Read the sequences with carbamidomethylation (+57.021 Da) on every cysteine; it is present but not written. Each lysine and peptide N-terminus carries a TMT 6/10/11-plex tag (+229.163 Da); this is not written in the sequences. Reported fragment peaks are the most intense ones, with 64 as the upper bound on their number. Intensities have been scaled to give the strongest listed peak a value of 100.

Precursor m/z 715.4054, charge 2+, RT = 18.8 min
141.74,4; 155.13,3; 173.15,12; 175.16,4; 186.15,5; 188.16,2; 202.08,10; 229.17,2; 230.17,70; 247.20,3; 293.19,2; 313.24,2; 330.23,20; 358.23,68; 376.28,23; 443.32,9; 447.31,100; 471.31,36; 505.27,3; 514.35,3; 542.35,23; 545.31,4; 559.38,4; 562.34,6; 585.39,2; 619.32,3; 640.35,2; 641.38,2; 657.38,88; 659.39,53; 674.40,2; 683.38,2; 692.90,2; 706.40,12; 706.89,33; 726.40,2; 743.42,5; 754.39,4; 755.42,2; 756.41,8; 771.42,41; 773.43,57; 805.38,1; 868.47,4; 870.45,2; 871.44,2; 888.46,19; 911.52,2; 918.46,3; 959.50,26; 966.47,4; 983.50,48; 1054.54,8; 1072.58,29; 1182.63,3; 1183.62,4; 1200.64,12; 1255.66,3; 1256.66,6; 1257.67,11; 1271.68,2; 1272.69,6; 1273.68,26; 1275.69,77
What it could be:
1) QLADNPDAK, probability 0.99
PTMs: only the fixed ones; Chemical formula: C56[13C]8H106N14[15N]2O20; Precursor mass error: -1.1 ppm; Intensity explained: 79%; Backbone bonds with an ion: 8 of 8; Observed mass: 1428.796 Da
Labelled peaks:
| m/z | ion |
|---|---|
| 447.31 | y(2) |
| 657.38 | b(4) |
| 230.17 | cleaved tag |
| 358.23 | b(1) |
| 773.43 | y(5) |
| 659.39 | y(4) |
| 983.50 | b(7) |
| 771.42 | b(5) |
| 471.31 | b(2) |
| 706.89 | precursor-NH3 2+ |
| 1072.58 | y(8) |
| 959.50 | y(7) |
| 376.28 | y(1) |
| 542.35 | b(3) |
| 330.23 | a(1) |
| 888.46 | y(6) |
| 706.40 | precursor-H2O 2+ |
| 443.32 | a(2) |
| 1054.54 | b(8) |
| 756.41 | y(5)-NH3 |
| 562.34 | y(3) |
| 743.42 | a(5) |
| 754.39 | b(5)-NH3 |
| 868.47 | b(6) |
| 545.31 | y(3)-NH3 |
| 966.47 | b(7)-NH3 |
| 514.35 | a(3) |
| 641.38 | y(4)-H2O |
| 871.44 | y(6)-NH3 |
| 870.45 | y(6)-H2O |
| 755.42 | y(5)-H2O |
| 640.35 | b(4)-NH3 |

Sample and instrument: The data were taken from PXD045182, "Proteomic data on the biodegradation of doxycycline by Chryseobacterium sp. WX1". Taxon: Chryseobacterium sp. P567. Proteins were proteolysed with trypsin. Precursors were fragmented using HCD; instrument: Orbitrap Exploris 480.